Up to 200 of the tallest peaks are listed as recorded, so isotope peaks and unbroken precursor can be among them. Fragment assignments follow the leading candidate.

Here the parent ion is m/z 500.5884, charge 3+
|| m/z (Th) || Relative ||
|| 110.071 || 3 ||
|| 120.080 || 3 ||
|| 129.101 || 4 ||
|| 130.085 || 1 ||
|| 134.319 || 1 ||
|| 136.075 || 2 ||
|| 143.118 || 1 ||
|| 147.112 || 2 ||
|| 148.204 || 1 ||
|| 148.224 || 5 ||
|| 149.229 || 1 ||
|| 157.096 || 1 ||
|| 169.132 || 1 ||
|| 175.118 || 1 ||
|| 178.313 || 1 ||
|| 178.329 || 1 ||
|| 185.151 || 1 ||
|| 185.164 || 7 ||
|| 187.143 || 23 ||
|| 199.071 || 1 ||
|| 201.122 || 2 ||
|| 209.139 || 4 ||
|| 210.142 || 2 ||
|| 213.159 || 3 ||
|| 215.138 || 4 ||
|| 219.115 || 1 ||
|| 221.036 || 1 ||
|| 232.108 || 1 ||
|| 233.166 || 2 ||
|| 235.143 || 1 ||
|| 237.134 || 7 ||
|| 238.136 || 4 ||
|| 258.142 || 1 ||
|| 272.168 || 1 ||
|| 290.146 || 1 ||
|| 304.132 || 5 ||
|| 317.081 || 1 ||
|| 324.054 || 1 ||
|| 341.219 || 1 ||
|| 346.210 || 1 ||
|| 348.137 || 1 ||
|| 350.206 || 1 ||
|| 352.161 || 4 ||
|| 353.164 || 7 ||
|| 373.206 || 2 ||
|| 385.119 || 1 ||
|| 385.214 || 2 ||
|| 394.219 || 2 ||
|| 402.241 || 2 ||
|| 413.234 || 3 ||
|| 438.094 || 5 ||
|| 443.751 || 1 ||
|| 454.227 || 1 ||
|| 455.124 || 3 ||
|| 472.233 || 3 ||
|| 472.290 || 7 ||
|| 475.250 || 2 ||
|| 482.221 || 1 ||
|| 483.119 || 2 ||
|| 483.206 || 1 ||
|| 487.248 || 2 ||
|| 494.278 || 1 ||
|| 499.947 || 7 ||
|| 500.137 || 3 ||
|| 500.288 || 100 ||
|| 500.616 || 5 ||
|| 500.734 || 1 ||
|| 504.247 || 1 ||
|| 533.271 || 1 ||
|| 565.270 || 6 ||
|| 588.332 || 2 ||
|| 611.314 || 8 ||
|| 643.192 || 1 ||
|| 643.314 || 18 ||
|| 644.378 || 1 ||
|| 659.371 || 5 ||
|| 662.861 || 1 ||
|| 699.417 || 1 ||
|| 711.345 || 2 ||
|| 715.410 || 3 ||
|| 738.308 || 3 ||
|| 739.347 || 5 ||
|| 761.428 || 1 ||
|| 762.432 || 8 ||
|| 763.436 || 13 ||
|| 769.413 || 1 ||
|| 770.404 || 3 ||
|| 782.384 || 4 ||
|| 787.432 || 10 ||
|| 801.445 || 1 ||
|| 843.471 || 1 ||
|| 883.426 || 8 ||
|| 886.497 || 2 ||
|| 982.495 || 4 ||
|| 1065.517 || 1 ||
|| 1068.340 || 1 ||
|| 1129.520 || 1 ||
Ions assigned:
147.112  y1
373.206  y3
487.248  y4
711.345  y6
782.384  y7
883.426  y8
982.495  y9
1129.520  y10
565.270  y10 2+
643.314  y12 2+
215.138  b2
129.101  y1-H2O
130.085  y1-NH3
258.142  y2-H2O
533.271  y10-CH4SO 2+
611.314  y12-CH4SO 2+
187.143  a2
304.132  internal-GVM(ox)
110.071  H immonium
Rank 1: TIGVM(ox)VTASHNPEK (prob. 99%)
Elemental formula: C63H106N18O22S
Monoisotopic mass: 1498.7450 Da
Mass error: -1.1 ppm
Cleavages seen: 9 of 13
Observed mass: 1498.743 Da

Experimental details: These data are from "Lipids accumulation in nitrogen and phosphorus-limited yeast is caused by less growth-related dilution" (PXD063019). Species listed for the study: Yarrowia lipolytica and Rhodotorula toruloides. Recorded for this sample: strain: IFO0880; material: cells; method: label-free data-dependent acquisition, Orbitrap Fusion Lumos. Protease for the digest: trypsin. Which fragmentation method? HCD.